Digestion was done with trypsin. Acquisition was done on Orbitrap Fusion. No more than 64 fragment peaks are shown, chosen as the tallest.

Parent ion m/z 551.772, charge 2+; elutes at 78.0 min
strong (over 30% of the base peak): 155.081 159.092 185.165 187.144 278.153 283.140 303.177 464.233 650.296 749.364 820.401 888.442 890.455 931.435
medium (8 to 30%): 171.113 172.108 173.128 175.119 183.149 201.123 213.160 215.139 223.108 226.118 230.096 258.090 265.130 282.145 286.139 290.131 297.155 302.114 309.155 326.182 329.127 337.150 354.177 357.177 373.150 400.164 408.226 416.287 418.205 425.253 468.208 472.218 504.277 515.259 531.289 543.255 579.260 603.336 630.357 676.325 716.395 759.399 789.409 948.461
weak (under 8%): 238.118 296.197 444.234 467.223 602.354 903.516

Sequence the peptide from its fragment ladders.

Converting the precursor at m/z 551.772 (2+) to neutral mass gives 1101.529 Da.

The y series is read from the C-terminus and starts from water plus a proton (19.018):
y2 278.153: +259.135 = a gap consistent with K + M
y3 464.233: +186.080 = W
y4 579.260: +115.027 = D
y5 650.296: +71.036 = A
y6 749.364: +99.068 = V
y7 820.401: +71.037 = A
y8 948.461: +128.060 = Q
The whole peptide (MH+) lies 154.08 above the last y ion, matching a gap consistent with G + P

The b series is read from the N-terminus and starts from a proton (1.007):
b2 155.081: +154.074 = a gap consistent with G + P
b3 283.140: +128.059 = Q
b4 354.177: +71.037 = A

Putting the steps together: [gap 154.074]QAVADW[gap 259.135]. This is not a full sequence.

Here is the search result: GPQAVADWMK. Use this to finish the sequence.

Gap 154.074 -> GP (154.074)
Gap 259.135 -> MK (259.135)
Its calculated mass is 1101.528 Da, and the precursor gives 1101.529.

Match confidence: 0.99
Interpreted peaks: 820.401: y7+; 155.081: b2+; 650.296: y5+; 464.233: y3+; 749.364: y6+; 278.153: y2+; 159.092: immonium W; 931.435: y8-NH3+; 283.140: b3+; 354.177: b4+; 373.150: internal-ADW; 579.260: y4+; 948.461: y8+; 286.139: internal-VAD; 357.177: internal-AVAD; 543.255: p-NH3++; 265.130: b3-H2O+; 326.182: a4+; 472.218: internal-VADW; 337.150: b4-NH3+; 297.155: internal-PQA
Probably mixed in: TLEEVLDARG, 2+, precursor 551.79. Ions: 215.139: b2+; 303.177: y3+; 418.205: y4+; 531.289: y5+; 630.357: y6+; 759.399: y7+; 888.442: y8+